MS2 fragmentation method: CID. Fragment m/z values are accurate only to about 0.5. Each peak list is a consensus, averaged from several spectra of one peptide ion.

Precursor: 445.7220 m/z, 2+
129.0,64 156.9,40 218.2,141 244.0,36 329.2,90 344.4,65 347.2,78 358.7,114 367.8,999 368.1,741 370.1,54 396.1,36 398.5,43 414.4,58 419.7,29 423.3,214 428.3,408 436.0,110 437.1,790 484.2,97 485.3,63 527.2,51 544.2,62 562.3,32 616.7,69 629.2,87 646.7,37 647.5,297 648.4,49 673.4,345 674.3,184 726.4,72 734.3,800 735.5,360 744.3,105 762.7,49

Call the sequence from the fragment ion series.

The precursor m/z of 445.7220 at charge 2+ translates to a neutral mass of 889.429 Da.

y series, reading in from the C-terminus, initial value water plus a proton (19.018):
y2 218.2: +199.2 = a mass that would fit A + K/Q
y3 347.2: +129.0 = E
y4 484.2: +137.0 = H
y5 647.5: +163.3 = Y
y6 734.3: +86.8 = S
From the final y ion to the whole peptide (MH+): 156.1 = a mass that would fit R, or G + V

The b series is read from the N-terminus and starts from a proton (1.007):
b 244.0: +243.0 = a mass that would fit D + K/Q, or E + N, or G + W, or R + S
b 544.2: +300.2 = a mass that would fit H + Y, or N + W
b 673.4: +129.2 = E
b 744.3: +70.9 = A
From the final b ion to the full peptide (MH+, water subtracted): 128.1 = K/Q

Combined: [gap 156.1]SYHEA(K/Q). These steps give only the mass of each gap.

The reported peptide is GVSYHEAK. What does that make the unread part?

- GV: calculated 156.090, observed 156.1
The whole peptide comes to 889.429 Da, against 889.429 measured.

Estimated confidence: very high, 99%
Assigned peaks:
  367.8 y6^2+
  734.3 y6
  437.1 precursor-18^2+
  673.4 b6
  647.5 y5
  674.3 b6 isotope
  218.2 y2
  358.7 y6-18^2+
  744.3 b7
  484.2 y4
  329.2 y3-18
  629.2 y5-18
  347.2 y3
  726.4 b7-18
  544.2 b5
  527.2 b5-17
  648.4 y5 isotope
  244.0 b3